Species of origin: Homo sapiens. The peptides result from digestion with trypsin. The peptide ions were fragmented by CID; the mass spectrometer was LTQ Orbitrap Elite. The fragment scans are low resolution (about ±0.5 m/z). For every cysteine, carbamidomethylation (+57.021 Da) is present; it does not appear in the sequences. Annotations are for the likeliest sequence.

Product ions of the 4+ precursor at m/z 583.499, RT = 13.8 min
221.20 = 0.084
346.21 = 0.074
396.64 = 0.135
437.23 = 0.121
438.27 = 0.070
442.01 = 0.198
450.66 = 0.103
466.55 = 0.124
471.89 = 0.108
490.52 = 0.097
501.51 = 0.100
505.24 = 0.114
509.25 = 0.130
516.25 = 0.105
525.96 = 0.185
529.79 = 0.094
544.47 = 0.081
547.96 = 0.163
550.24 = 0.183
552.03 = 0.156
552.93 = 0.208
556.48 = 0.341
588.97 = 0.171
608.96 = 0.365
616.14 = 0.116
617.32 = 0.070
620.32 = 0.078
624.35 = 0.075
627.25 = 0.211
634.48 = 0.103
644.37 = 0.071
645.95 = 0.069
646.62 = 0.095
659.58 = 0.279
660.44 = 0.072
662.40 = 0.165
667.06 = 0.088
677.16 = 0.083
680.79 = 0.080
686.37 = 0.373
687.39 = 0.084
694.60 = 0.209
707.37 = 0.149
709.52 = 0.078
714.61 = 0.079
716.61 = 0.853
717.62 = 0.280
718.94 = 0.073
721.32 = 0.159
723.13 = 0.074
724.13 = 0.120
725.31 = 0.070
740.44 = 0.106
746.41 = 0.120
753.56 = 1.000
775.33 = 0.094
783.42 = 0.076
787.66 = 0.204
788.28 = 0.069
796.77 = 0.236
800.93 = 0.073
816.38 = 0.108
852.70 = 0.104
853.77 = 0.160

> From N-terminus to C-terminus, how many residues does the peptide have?
A total of 20 residues.

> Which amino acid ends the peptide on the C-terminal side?
It is lysine (K).

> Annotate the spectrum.
716.61 y12++ | 686.37 y18+++ | 608.96 y10++ | 659.58 y11++ | 627.25 b6+ | 694.60 b13++ | 509.25 y4+ | 816.38 y6+ | 740.44 b7+ | 450.66 b8++

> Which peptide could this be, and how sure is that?
CNGHASLCNTNTGKCFCTTK, near certain, 99%

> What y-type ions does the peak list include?
y4, y6, y10, y11, y12 and y18.